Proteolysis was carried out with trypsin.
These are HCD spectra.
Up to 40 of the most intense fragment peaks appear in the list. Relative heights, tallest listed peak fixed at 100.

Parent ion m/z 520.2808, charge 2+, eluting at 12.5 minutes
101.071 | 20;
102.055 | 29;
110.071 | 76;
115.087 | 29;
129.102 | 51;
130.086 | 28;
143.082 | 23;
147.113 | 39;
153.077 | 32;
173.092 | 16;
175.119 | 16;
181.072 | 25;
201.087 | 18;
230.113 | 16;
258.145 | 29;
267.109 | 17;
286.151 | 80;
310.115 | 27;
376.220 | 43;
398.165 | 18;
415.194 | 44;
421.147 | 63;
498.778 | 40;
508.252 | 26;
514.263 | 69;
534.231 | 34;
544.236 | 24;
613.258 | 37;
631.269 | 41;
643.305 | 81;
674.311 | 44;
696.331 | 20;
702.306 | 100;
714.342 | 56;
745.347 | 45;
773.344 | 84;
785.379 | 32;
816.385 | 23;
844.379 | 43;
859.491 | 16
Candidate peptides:
1. [Carbamyl]-HEQLITQK: 85%
2. another sequence or form: 15%
Modified residues: carbamylation on the N-terminus | Monoisotopic mass: 1038.5458 Da | Error: +1.2 ppm | Bond coverage: 4 of 7 | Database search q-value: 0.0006 | Measured neutral mass: 1038.547 Da | Residues the ladder does not order: Q3-I5, T6-Q7
What each peak is: 110.071 [immonium H], 421.147 [b3-NH3], 129.102 [y1-H2O], 376.220 [y3], 147.113 [y1], 534.231 [b4-NH3], 153.077 [a1], 258.145 [y2-NH3], 102.055 [immonium E], 130.086 [y1-NH3], 310.115 [b2], 181.072 [b1], 101.071 [immonium Q], 859.491 [y7]